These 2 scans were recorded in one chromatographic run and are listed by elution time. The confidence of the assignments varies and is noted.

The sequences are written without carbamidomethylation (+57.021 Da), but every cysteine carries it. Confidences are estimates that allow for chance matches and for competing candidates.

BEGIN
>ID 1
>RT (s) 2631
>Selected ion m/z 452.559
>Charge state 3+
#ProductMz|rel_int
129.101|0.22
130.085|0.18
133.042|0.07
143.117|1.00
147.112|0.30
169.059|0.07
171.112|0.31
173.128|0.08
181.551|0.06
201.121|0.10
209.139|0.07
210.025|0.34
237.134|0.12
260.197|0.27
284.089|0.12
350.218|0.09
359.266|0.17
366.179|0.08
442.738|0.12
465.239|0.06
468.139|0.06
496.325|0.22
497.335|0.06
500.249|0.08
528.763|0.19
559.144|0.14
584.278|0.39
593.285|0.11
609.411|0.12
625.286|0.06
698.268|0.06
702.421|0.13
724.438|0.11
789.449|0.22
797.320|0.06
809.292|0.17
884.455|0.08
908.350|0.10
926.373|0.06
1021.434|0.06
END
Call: AVEGDCDIHVLK 99%
Matched peaks: y1 (147.112) | y2 (260.197) | y3 (359.266) | y4 (496.325) | y5 (609.411) | y6 (724.438) | y7 (884.455) | y7^2 (442.738) | y8^2 (500.249) | y9^2 (528.763) | y10^2 (593.285) | b2 (171.112) | y1-H2O (129.101) | y1-NH3 (130.085) | y10-H2O^2 (584.278) | a2 (143.117) | int. HV-CO (209.139) | int. HV (237.134) | int. IHV (350.218) | int. DIH (366.179) | C(cam) immonium (133.042)

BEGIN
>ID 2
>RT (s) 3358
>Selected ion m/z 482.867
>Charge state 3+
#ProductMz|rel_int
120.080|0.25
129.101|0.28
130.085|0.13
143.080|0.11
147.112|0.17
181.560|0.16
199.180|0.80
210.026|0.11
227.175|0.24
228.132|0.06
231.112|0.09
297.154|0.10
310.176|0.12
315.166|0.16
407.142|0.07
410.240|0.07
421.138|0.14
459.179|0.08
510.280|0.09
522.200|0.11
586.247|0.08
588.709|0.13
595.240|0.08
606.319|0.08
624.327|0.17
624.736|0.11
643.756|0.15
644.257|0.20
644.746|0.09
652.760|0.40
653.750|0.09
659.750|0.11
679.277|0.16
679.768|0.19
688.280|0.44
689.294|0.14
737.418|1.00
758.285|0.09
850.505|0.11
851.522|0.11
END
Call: AADETWEPFASGK + a calcium ion in place of two protons (+37.947 Da) (site open) 40%; or another sequence or form 60%
Matched peaks: y1 (147.112) | y6 (606.319) | y10^2 (595.240) | y11^2 (652.760) | y12^2 (688.280) | b2 (143.080) | y1-H2O (129.101) | y1-NH3 (130.085) | y11-H2O^2 (643.756) | y12-H2O^2 (679.277) | y12-NH3^2 (679.768) | F immonium (120.080) | y11-H2O^2 iso1 (644.257)

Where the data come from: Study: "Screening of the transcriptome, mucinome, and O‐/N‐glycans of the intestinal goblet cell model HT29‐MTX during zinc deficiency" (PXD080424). Species sampled: Homo sapiens. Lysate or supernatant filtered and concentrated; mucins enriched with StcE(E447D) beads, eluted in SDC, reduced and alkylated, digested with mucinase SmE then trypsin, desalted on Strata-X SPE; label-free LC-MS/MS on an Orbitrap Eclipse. Enzyme used for proteolysis: trypsin. Setup: Orbitrap Eclipse, HCD.